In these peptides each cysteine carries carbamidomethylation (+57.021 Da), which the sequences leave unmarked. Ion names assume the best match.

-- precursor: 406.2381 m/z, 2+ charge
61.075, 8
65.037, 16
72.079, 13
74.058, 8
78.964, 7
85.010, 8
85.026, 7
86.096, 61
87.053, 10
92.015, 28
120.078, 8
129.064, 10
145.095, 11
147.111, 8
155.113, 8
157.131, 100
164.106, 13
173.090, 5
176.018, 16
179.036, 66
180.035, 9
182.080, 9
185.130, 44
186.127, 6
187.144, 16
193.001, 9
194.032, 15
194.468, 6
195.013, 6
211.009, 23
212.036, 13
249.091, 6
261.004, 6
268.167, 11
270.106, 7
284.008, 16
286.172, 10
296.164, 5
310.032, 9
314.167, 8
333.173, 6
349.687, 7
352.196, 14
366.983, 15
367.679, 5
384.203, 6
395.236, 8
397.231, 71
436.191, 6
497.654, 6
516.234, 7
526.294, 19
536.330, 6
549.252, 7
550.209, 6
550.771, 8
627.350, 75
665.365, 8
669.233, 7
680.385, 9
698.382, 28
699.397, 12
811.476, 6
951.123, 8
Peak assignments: y1 = 147.111, y4 = 526.294, y5 = 627.350, y6 = 698.382, b2 = 185.130, b3 = 286.172, b5 = 536.330, b6 = 665.365, y6-H2O = 680.385, b3-H2O = 268.167, a2 = 157.131, precursor-H2O++ = 397.231, internal AT = 173.090, internal TLH = 352.196, L/I immonium = 86.096
Hits:
* LATLHEK	0.85
* something unlisted	0.15
Mods: none
Elemental formula: C36H62N10O11
Explained intensity: 47%
Cleavages seen: 5 of 6
Termini: one end was not made by the enzyme
Residues whose order the peaks leave open: L4-H5

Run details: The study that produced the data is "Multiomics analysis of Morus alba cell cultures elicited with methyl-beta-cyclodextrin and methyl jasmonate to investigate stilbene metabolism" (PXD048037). The sample derives from Morus alba. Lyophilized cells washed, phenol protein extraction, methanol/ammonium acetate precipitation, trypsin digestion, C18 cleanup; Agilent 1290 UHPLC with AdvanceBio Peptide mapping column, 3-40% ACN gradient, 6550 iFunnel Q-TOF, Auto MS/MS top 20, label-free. Sample conditions: material: suspension culture cells; extract: total protein, phenol extraction, tryptic digest. For digestion, trypsin was used. The spectra come from 6550 iFunnel Q-TOF LC/MS, and fragmentation was by CID.